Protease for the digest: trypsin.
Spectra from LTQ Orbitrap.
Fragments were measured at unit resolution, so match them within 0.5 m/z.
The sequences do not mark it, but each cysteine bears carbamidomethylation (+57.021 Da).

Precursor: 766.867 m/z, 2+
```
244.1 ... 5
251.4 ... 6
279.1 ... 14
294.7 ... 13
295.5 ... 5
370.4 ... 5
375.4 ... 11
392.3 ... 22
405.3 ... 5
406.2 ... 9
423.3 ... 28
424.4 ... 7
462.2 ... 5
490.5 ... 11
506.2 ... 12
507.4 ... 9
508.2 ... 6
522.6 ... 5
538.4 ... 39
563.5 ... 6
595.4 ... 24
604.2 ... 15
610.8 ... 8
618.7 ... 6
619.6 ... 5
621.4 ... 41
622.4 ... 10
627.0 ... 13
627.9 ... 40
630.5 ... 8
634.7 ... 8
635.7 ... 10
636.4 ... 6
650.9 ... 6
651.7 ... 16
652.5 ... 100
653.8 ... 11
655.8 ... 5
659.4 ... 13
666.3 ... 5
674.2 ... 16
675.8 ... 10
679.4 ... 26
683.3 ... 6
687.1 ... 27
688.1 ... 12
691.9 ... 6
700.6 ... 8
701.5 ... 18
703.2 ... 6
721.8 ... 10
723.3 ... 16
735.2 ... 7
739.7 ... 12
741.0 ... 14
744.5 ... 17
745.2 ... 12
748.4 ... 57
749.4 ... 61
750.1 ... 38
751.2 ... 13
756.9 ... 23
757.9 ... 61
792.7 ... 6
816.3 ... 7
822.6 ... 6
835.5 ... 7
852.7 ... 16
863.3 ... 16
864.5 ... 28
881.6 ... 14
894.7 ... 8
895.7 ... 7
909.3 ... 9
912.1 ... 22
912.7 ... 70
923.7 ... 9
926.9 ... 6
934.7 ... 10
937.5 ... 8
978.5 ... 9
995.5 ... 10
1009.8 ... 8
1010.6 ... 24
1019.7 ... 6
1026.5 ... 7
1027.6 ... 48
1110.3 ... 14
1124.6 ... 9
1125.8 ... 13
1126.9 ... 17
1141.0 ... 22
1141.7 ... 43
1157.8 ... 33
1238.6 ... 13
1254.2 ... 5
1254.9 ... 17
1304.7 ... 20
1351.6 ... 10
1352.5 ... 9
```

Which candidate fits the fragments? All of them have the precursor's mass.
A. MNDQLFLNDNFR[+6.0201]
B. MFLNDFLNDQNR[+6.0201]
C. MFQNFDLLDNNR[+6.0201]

B, that is, MFLNDFLNDQNR[+6.0201].

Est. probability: 0.99
Identified fragments: 423.3 (y3) | 538.4 (y4) | 652.5 (y5) | 912.7 (y7) | 1027.6 (y8) | 1141.7 (y9) | 1254.9 (y10) | 627.9 (y10²⁺) | 701.5 (y11²⁺) | 279.1 (b2) | 392.3 (b3) | 506.2 (b4) | 621.4 (b5) | 881.6 (b7) | 995.5 (b8) | 1238.6 (b10) | 405.3 (y3-H2O) | 894.7 (y7-H2O) | 1010.6 (y8-NH3) | 1124.6 (y9-NH3) | 864.5 (b7-NH3) | 978.5 (b8-NH3) | 251.4 (a2) | 757.9 (precursor-H2O²⁺) | 424.4 (y3 isotope) | 622.4 (b5 isotope)